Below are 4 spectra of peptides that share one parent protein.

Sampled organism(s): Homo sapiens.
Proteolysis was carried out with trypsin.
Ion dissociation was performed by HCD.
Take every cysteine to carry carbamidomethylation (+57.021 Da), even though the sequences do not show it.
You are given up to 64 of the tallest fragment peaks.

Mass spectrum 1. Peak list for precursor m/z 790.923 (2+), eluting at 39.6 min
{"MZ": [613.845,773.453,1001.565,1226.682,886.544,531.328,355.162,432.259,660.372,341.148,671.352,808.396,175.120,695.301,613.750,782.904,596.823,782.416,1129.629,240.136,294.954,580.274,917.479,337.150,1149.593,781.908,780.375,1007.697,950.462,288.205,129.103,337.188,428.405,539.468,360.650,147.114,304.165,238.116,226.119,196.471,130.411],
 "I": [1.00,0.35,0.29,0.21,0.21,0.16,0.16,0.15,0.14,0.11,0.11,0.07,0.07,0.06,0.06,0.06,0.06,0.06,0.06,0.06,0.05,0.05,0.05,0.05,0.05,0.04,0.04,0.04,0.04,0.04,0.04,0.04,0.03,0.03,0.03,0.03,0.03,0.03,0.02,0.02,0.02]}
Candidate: (-17.03)-QKDPQDILEVKER
Confidence: 0.99
Fragment matches:
  175.120 y1
  304.165 y2
  432.259 y3
  531.328 y4
  660.372 y5
  773.453 y6
  886.544 y7
  1001.565 y8
  1129.629 y9
  1226.682 y10
  613.845 y10^2
  671.352 y11^2
  240.136 b2
  355.162 b3
  580.274 b5
  695.301 b6
  808.396 b7
  1149.593 b10
  337.150 b3-H2O
  781.908 precursor-H2O^2
  782.416 precursor-NH3^2
  226.119 int. PQ
  341.148 int. DPQ

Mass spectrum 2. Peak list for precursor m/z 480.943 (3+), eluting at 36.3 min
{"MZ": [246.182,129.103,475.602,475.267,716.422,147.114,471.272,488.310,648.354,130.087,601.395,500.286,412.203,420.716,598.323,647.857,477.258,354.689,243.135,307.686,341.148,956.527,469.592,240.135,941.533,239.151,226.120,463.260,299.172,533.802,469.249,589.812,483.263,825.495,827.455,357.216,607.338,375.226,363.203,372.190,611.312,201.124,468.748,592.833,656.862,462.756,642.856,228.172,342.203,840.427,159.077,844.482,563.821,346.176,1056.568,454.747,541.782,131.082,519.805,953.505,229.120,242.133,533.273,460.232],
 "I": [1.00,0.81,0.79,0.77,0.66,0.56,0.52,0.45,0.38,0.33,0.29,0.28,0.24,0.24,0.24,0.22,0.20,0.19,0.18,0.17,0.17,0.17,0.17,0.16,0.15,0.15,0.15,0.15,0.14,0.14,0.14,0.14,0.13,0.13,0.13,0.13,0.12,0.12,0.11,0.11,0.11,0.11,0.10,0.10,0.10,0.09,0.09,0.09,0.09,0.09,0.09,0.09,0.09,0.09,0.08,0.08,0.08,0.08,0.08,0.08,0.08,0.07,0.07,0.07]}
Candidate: KQKDPQDILEVK
Confidence: 0.99
Fragment matches:
  147.114 y1
  246.182 y2
  375.226 y3
  488.310 y4
  601.395 y5
  716.422 y6
  844.482 y7
  941.533 y8
  471.272 y8^2
  1056.568 y9
  592.833 y10^2
  656.862 y11^2
  500.286 b4
  299.172 b5^2
  363.203 b6^2
  840.427 b7
  420.716 b7^2
  953.505 b8
  477.258 b8^2
  533.802 b9^2
  598.323 b10^2
  647.857 b11^2
  129.103 y1-H2O
  130.087 y1-NH3
  228.172 y2-H2O
  357.216 y3-H2O
  827.455 y7-NH3
  462.756 y8-NH3^2
  648.354 y11-NH3^2
  239.151 b2-H2O
  240.135 b2-NH3
  483.263 b4-NH3
  242.133 b4-NH3^2
  354.689 b6-NH3^2
  412.203 b7-NH3^2
  468.748 b8-NH3^2
  589.812 b10-NH3^2
  475.267 precursor-NH3^3
  201.124 int. DI-CO
  226.120 int. PQ
  229.120 int. DI
  243.135 int. LE
  341.148 int. DPQ
  342.203 int. DIL
  372.190 int. QKD
  475.602 precursor-NH3^3 13C

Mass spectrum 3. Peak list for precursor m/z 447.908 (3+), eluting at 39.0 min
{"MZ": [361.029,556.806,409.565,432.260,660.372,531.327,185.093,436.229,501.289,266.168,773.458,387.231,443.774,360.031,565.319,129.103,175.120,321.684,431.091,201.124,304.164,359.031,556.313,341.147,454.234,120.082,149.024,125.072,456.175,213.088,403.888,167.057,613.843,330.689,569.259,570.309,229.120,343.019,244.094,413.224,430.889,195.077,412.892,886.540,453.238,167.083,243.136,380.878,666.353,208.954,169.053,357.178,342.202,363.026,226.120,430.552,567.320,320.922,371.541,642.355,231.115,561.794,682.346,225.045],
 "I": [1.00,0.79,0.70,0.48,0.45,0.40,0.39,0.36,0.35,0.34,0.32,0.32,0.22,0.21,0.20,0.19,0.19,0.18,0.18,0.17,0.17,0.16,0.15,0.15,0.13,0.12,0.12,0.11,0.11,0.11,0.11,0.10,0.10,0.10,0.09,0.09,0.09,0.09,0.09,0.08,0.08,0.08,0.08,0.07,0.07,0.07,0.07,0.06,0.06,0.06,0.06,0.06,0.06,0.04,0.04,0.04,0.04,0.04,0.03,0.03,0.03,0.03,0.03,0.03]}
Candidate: DPQDILEVKER
Confidence: 0.99
Fragment matches:
  175.120 y1
  304.164 y2
  432.260 y3
  531.327 y4
  266.168 y4^2
  660.372 y5
  330.689 y5^2
  773.458 y6
  387.231 y6^2
  886.540 y7
  443.774 y7^2
  501.289 y8^2
  565.319 y9^2
  613.843 y10^2
  409.565 y10^3
  213.088 b2
  341.147 b3
  456.175 b4
  569.259 b5
  682.346 b6
  642.355 y5-H2O
  321.684 y5-H2O^2
  556.313 y9-H2O^2
  556.806 y9-NH3^2
  195.077 b2-H2O
  185.093 a2
  201.124 int. DI-CO
  226.120 int. PQ
  229.120 int. DI
  243.136 int. LE
  244.094 int. QD
  342.202 int. DIL
  357.178 int. QDI
  454.234 int. PQDI
  567.320 int. PQDIL

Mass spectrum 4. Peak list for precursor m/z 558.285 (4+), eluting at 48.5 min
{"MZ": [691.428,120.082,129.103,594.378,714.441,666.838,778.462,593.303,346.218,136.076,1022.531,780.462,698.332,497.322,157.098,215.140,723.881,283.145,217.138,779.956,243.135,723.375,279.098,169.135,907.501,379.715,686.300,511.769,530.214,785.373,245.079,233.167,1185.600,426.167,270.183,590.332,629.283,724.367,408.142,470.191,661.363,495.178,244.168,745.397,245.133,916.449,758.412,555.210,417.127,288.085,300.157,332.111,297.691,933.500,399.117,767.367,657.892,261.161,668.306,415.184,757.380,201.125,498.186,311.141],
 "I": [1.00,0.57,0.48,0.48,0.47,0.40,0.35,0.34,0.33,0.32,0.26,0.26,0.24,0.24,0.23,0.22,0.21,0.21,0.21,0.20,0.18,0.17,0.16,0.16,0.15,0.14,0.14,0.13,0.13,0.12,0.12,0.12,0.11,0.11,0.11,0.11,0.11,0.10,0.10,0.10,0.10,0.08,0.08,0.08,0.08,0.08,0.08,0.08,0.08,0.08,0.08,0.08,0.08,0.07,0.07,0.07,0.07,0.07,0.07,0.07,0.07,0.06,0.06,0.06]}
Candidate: GVLEGDDVLFYDESPPPRPK
Confidence: 0.99
Fragment matches:
  244.168 y2
  497.322 y4
  594.378 y5
  297.691 y5^2
  691.428 y6
  346.218 y6^2
  778.462 y7
  907.501 y8
  1022.531 y9
  511.769 y9^2
  1185.600 y10
  593.303 y10^2
  666.838 y11^2
  723.375 y12^2
  916.449 y16^2
  157.098 b2
  270.183 b3
  686.300 b7
  785.373 b8
  767.367 b8-H2O
  129.103 a2
  757.380 a8
  215.140 int. LE-CO
  233.167 int. LF-CO
  243.135 int. LE
  245.079 int. DE
  261.161 int. LF
  279.098 int. YD
  283.145 int. FY-CO
  288.085 int. GDD
  300.157 int. LEG
  311.141 int. FY
  332.111 int. DES
  408.142 int. YDE
  415.184 int. LEGD
  417.127 int. EGDD
  426.167 int. FYD
  495.178 int. YDES
  555.210 int. FYDE
  120.082 imm(F)
  136.076 imm(Y)
  723.881 y12^2 13C

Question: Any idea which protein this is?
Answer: Protein MCM10 homolog (MCM10, Q7L590).

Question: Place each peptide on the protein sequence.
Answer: GVLEGDDVLFYDESPPPRPK (631-650), KQKDPQDILEVK (684-695), QKDPQDILEVKER (685-697), DPQDILEVKER (687-697).

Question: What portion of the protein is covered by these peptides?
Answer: Sequence coverage: 34/875 residues, 4%.